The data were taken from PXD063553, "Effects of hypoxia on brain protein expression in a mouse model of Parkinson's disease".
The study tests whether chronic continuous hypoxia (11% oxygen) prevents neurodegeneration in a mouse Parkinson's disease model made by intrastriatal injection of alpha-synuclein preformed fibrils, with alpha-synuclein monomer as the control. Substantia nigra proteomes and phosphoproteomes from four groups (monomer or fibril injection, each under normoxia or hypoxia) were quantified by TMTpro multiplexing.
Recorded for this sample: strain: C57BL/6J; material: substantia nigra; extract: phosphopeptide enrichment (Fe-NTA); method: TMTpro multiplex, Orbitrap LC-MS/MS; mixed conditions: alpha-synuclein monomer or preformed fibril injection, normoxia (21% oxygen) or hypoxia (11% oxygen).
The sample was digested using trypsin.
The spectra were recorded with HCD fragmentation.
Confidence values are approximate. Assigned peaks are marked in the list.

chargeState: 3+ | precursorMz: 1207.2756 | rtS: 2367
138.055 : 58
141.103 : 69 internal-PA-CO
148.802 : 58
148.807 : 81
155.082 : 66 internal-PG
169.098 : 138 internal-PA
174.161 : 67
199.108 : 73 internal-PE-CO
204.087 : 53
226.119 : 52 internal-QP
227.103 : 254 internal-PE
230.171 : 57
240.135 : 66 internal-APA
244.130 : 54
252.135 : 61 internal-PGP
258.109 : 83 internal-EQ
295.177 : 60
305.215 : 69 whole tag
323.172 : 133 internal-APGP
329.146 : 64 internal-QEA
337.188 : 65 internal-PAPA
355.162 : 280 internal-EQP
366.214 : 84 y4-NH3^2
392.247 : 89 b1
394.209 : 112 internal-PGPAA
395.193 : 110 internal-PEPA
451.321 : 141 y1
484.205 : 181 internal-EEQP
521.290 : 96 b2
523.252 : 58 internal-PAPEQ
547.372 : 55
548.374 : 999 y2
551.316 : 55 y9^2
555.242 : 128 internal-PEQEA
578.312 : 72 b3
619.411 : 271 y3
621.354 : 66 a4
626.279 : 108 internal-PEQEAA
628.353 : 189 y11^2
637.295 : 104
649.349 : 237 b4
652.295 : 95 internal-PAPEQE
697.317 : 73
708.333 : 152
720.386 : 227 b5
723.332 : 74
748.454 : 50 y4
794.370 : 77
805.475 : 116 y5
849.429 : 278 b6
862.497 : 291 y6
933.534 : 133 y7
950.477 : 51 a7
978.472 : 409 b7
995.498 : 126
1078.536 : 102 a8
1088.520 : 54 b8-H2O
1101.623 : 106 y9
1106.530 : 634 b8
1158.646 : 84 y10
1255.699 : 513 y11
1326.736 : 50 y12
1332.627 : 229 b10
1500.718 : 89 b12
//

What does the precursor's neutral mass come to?
3618.805 Da = 3 × (m/z − 1.00728).

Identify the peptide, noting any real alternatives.
(tmtpro)-SEGAAEEQPEPAPAPEQEAAAPGPAAGGEAPK(tmtpro)
Assignment confidence: 99%

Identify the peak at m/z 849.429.
What appears at m/z 849.429 is b6, namely the first 6 residues (SEGAAE), charge 1+.

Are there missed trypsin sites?
There are none.

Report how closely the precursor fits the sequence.
Using the theoretical m/z of 1207.2718, one obtains an error of +3.2 ppm.